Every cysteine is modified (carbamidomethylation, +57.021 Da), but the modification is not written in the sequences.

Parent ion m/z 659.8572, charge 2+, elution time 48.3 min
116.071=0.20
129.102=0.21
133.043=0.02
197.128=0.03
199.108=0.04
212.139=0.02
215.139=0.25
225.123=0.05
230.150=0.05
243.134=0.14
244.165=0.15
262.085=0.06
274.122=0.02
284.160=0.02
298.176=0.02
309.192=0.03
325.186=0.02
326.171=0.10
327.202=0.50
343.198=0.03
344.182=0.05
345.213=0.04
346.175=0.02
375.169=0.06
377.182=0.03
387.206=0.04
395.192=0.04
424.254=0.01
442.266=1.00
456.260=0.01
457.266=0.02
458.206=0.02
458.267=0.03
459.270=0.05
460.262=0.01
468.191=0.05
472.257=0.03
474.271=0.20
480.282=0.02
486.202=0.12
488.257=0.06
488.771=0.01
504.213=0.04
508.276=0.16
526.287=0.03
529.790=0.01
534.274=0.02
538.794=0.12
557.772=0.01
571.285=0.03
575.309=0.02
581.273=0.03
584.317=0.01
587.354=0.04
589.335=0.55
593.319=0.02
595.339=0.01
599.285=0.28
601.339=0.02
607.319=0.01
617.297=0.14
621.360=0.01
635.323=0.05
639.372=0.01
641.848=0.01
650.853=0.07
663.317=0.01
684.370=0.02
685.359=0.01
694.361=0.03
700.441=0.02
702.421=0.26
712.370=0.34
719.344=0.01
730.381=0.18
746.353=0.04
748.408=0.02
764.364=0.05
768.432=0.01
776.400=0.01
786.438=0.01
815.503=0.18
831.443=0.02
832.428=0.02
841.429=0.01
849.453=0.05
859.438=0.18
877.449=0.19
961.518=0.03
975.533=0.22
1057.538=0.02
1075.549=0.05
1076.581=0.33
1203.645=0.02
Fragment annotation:
116.07,y1
244.17,y2
345.21,y3
442.27,y4
589.34,y5
702.42,y6
815.50,y7
975.53,y8
1076.58,y9
538.79,y9^2+
595.34,y10^2+
243.13,b2
344.18,b3
504.21,b4
617.30,b5
730.38,b6
877.45,b7
1075.55,b9
1203.65,b10
327.20,y3-18
424.25,y4-18
343.20,y6-17^2+
529.79,y9-18^2+
225.12,b2-18
326.17,b3-18
486.20,b4-18
599.29,b5-18
712.37,b6-18
859.44,b7-18
1057.54,b9-18
593.32,b10-18^2+
215.14,a2
849.45,a7
650.85,parent-18^2+
199.11,internal PT
212.14,internal TK-18
230.15,internal TK
262.09,internal TC
274.12,internal CL
346.18,internal FPT
375.17,internal LTC
387.21,internal CLL
474.27,internal FPTK
488.26,internal LTCL
534.27,internal CLLF
133.04,immonium C(cam)
Candidates, best first:
* ELTCLLFPTKP [confident, 99%]
Molecular formula: C61H99N13O17S
Calculated monoisotopic mass: 1317.7003 Da
Error: -0.3 ppm
Share of listed intensity explained: 82%
Cleavages seen: 10 of 10
Neutral mass: 1317.700 Da

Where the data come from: The sample: run type: standard. The fragments were produced by HCD. The sample consists of synthetic peptides.